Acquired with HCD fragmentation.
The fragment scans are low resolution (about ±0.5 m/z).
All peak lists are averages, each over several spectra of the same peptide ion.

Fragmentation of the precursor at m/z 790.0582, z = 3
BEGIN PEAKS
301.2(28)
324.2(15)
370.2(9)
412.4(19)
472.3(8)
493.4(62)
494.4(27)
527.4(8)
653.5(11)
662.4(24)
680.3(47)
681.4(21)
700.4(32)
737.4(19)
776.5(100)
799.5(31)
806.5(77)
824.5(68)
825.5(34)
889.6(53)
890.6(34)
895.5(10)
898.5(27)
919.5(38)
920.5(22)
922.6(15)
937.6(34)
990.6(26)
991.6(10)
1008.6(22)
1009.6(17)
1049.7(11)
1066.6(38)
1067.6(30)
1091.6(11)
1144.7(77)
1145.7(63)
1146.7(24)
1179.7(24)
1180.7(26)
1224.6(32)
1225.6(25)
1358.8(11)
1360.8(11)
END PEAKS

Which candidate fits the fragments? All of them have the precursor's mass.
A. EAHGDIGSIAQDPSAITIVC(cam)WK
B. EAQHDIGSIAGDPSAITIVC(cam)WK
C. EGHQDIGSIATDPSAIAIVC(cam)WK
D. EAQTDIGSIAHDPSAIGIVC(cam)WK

The answer is EGHQDIGSIATDPSAIAIVC(cam)WK, option C. Matching the b and y ions to the spectrum gives 5 for A, 4 for B, 14 for C and 1 for D.

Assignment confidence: 99%
Peaks accounted for: 493.4 y3, 776.5 y6, 889.6 y7, 1144.7 y10, 1360.8 y12, 324.2 b3, 680.3 b6, 737.4 b7, 824.5 b8, 937.6 b9, 1008.6 b10, 1224.6 b12, 662.4 b6-H2O, 806.5 b8-H2O, 919.5 b9-H2O, 990.6 b10-H2O, 1091.6 y20^2 or b11-H2O, 494.4 y3 13C, 681.4 b6 13C, 825.5 b8 13C, 890.6 y7 13C, 991.6 b10-H2O 13C, 1009.6 b10 13C, 1145.7 y10 13C, 1225.6 b12 13C